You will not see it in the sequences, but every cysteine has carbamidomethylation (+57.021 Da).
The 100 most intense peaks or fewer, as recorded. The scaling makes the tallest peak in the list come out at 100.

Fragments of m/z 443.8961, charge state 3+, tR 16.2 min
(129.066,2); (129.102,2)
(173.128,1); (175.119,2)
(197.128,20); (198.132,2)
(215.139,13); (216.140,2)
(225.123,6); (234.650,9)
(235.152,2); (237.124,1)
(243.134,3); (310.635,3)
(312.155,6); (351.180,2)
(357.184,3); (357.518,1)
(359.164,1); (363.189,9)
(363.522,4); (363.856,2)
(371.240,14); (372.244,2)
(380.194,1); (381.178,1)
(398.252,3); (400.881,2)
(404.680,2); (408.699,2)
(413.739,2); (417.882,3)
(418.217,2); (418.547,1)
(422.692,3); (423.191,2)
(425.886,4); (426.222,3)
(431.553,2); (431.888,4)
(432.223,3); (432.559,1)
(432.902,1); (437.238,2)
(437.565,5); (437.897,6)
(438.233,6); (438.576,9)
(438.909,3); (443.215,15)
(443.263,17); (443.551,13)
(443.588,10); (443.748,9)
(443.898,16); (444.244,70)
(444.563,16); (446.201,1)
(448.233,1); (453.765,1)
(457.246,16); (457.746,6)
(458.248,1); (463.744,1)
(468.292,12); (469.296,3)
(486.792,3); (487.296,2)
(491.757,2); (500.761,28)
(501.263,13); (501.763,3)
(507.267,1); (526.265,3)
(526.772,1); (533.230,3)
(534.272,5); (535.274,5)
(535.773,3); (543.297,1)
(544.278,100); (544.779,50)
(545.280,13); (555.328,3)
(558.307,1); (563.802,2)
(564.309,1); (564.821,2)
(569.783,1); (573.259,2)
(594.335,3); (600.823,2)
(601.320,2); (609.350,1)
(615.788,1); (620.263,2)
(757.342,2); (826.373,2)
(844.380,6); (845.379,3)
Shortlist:
  EISSSRDSPPVR (almost certain, 99%)
Modifications: none
Monoisotopic mass: 1328.6684 Da
Explained intensity: 60%
Order not fixed by the main ion series: S5-D7, P10-V11
Assigned peaks: 544.278 y10 2+, 544.779 y10 2+ 13C, 500.761 y9 2+, 197.128 int. PV, 443.898 prec 3+, 457.246 y8 2+, 371.240 y3, 501.263 y9 2+ 13C, 545.280 y10 2+ 13C2, 215.139 a2, 468.292 y4, 363.189 y10 3+, 234.650 y4 2+, 312.155 b3-H2O, 437.897 prec-H2O 3+, 457.746 y8 2+ 13C, 844.380 b8-H2O, 438.233 prec-H2O 3+ 13C, 225.123 b2-H2O, 535.274 y10-H2O 2+, 363.522 y10 3+ 13C, 243.134 b2, 422.692 b8-H2O 2+, 469.296 y4 13C, 535.773 y10-H2O 2+ 13C, 555.328 y5, 501.763 y9 2+ 13C2, 845.379 b8-H2O 13C, 600.823 y11 2+, 757.342 b7-H2O, 601.320 y11 2+ 13C, 400.881 y11 3+, 423.191 b8-H2O 2+ 13C, 491.757 y9-H2O 2+, 198.132 int. PV 13C, 372.244 y3 13C, 216.140 a2 13C, 235.152 y4 2+ 13C, 175.119 y1, 363.856 y10 3+ 13C2, 458.248 y8 2+ 13C2, 446.201 int. SSRD

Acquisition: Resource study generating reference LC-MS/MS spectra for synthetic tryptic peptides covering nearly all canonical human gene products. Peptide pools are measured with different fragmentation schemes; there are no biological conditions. Sample details: run type: standard. Fragmentation used: HCD. No biological sample was used; the peptides were synthesised.